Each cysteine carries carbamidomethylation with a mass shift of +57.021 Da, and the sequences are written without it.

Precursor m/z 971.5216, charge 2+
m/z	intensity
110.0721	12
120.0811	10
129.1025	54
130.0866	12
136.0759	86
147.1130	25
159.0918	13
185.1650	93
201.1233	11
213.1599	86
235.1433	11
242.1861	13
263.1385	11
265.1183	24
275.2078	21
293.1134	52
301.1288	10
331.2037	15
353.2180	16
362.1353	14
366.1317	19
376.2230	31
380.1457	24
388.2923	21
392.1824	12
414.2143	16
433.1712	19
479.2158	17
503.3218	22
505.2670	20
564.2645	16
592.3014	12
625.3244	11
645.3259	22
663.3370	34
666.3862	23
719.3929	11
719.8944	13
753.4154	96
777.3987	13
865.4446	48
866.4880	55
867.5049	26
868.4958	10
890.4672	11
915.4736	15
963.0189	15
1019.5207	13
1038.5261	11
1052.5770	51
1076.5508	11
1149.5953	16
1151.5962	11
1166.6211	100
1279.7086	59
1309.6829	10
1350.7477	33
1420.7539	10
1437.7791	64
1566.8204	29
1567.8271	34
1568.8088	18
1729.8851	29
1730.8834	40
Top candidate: LVYESAINWISYDLKK (99%)
Molecular formula: C92H140N20O26; Bond coverage: 14 of 15; Measured neutral mass: 1941.029 Da
What each peak is:
129.1025 y1-H2O
130.0866 y1-NH3
136.0759 imm(Y)
147.1130 y1
159.0918 imm(W)
185.1650 a2
201.1233 internal IS
213.1599 b2
235.1433 internal VY-CO
242.1861 internal LK
263.1385 internal VY
265.1183 internal YE-CO
275.2078 y2
293.1134 internal YE
301.1288 internal NW
362.1353 internal YES-H2O
366.1317 internal SYD
376.2230 b3
380.1457 internal YES
388.2923 y3
392.1824 internal VYE
414.2143 internal INW
479.2158 internal VYES
503.3218 y4
505.2670 b4
592.3014 b5
645.3259 b6-H2O
663.3370 b6
666.3862 y5
719.3929 y12^2
719.8944 y12^2 isotope
753.4154 y6
865.4446 y14^2
890.4672 b8
963.0189 precursor-NH3^2
1052.5770 y8
1076.5508 b9
1149.5953 y9-NH3
1166.6211 y9
1279.7086 y10
1350.7477 y11
1420.7539 y12-NH3
1437.7791 y12
1566.8204 y13
1567.8271 y13 isotope
1729.8851 y14
1730.8834 y14 isotope

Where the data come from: The sample was prepared from Homo sapiens. Digestion of the proteins employed trypsin. Fragmentation technique: HCD.